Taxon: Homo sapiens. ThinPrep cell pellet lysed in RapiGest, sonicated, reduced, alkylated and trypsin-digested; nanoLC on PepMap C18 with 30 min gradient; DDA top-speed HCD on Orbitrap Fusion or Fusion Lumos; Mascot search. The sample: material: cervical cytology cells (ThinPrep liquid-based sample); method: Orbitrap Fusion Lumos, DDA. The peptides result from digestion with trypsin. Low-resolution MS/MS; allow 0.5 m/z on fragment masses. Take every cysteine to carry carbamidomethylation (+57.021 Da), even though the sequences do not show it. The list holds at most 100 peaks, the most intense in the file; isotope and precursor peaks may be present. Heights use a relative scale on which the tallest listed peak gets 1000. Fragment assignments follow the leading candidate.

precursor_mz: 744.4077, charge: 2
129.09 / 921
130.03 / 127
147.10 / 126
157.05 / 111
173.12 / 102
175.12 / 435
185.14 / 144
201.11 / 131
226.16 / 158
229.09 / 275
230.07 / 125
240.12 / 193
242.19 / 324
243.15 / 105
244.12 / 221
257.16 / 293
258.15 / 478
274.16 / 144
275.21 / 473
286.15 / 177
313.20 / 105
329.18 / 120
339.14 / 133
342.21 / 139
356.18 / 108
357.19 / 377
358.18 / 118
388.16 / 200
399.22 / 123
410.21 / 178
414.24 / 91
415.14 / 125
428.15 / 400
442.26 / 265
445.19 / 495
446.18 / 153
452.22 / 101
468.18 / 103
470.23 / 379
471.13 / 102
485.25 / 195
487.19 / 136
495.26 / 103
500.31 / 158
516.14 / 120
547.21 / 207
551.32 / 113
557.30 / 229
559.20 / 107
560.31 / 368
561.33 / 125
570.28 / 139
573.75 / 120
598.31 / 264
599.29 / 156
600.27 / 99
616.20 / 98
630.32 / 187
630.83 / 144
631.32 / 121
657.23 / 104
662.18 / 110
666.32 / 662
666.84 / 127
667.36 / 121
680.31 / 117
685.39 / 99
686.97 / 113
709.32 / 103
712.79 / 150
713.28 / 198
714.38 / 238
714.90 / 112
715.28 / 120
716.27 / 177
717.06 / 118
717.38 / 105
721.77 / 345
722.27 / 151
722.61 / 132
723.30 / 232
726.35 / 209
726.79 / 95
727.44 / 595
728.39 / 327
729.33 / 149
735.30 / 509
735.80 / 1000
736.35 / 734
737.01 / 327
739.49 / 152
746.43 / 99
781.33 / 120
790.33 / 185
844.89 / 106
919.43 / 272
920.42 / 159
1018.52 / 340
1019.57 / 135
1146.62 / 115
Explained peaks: y1-H2O at 157.05; y1 at 175.12; a2 at 201.11; b2 at 229.09; y2-H2O at 286.15; b3 at 342.21; y3-NH3 at 388.16; a4 at 442.26; b4-H2O at 452.22; b4 at 470.23; b4 iso1 at 471.13; y5 at 547.21; b5-H2O at 551.32; y10++ at 573.75; y11++ at 630.32; y6 at 662.18; prec-H2O++ at 735.80; prec-NH3++ at 736.35; y7 at 790.33; y8 at 919.43; y8 iso1 at 920.42; y9 at 1018.52; y9 iso1 at 1019.57; y10 at 1146.62
Suggested sequence: EVLKVEKDAATER (0.99)
Theoretical neutral mass: 1486.7991 Da
Error: +1.2 ppm
Backbone bonds with an ion: 8 of 12
Source protein: Periplakin (PPL, O60437)
Species: Homo sapiens
Stretches of unproven order: E1-V2, A9-E12